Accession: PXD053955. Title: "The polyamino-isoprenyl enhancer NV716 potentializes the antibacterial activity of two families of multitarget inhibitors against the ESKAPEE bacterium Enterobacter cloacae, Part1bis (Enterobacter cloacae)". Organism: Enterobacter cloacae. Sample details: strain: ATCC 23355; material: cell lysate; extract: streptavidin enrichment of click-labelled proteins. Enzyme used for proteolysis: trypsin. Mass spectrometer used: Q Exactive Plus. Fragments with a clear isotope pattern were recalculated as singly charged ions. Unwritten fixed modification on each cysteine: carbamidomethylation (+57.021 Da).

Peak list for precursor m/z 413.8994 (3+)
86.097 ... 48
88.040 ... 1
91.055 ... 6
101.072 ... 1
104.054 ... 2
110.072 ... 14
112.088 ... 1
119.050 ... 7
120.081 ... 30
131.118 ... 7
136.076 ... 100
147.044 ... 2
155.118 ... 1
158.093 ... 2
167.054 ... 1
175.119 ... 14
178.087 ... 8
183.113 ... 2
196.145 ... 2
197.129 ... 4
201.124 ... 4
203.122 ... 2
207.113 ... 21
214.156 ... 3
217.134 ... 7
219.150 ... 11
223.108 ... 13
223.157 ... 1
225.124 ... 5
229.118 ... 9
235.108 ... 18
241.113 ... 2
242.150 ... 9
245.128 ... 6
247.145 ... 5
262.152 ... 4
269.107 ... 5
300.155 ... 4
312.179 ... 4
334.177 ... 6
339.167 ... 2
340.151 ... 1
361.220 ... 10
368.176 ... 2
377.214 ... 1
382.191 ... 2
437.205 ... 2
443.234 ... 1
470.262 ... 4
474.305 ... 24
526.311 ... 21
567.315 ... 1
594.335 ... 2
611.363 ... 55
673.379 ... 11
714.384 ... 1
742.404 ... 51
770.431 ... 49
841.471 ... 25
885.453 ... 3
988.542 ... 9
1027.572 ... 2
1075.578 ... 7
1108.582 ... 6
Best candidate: IQLDPFITHR
ID confidence: high, 99%
Mods: none
Formula: C57H90N16O15
Error: -0.6 ppm
Intensity explained: 33%
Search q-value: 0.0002
Order not shown by the fragments: I1-Q2, I7-T8
Annotated peaks: 86.097 (immonium L/I); 88.040 (immonium D); 101.072 (immonium Q); 110.072 (immonium H); 112.088 (immonium R-NH3); 120.081 (immonium F); 158.093 (y1-NH3); 175.119 (y1); 214.156 (a2); 225.124 (b2-NH3); 242.150 (b2); 312.179 (y2); 443.234 (y7^2); 470.262 (b4); 526.311 (y4); 567.315 (b5); 673.379 (y5); 714.384 (b6); 770.431 (y6); 885.453 (y7); 1108.582 (y9-H2O)